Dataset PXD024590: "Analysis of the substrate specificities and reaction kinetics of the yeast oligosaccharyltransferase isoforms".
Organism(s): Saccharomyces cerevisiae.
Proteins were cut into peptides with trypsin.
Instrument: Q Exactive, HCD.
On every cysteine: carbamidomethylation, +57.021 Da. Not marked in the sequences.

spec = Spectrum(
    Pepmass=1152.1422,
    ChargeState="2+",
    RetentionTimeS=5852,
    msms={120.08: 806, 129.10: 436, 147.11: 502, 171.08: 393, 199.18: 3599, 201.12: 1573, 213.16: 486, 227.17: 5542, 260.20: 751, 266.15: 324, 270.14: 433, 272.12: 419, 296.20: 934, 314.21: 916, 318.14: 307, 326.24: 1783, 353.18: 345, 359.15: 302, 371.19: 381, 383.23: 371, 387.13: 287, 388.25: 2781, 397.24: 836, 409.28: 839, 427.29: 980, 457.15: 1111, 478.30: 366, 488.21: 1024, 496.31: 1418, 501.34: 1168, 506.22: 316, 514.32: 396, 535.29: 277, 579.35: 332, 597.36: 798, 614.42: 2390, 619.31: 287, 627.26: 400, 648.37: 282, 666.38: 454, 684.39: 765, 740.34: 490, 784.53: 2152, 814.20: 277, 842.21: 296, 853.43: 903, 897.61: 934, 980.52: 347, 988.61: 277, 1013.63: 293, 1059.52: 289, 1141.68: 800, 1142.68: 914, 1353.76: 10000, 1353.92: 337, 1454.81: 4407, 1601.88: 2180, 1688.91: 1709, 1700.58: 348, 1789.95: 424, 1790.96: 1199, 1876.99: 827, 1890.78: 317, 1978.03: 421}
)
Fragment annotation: 147.11 (y1) | 260.20 (y2) | 388.25 (y4) | 501.34 (y5) | 614.42 (y6) | 784.53 (y8) | 897.61 (y9) | 1141.68 (y11) | 1353.76 (y13) | 1454.81 (y14) | 1601.88 (y15) | 1688.91 (y16) | 1789.95 (y17) | 1876.99 (y18) | 1978.03 (y19) | 227.17 (b2) | 326.24 (b3) | 427.29 (b4) | 514.32 (b5) | 129.10 (y1-H2O) | 314.21 (y3-NH3) | 980.52 (y19-H2O 2+) | 409.28 (b4-H2O) | 496.31 (b5-H2O) | 597.36 (b6-H2O) | 684.39 (b7-H2O) | 199.18 (a2) | 201.12 (internal VT) | 213.16 (internal IV) | 457.15 (internal PDED) | 627.26 (internal PDEDIG) | 120.08 (F immonium) | 1142.68 (y11 iso1)
Interpretation: IIVTSTSFTPDEDIGILLGALK
Confidence in the match: 99%
Modified residues: none
Bond coverage: 16 of 21
From protein: Chitobiosyldiphosphodolichol beta-mannosyltransferase (ALG1, P16661)
Position in protein: 267-288
Order taken from the database: P10-D11, E12-D13, G15-I16, G19-A20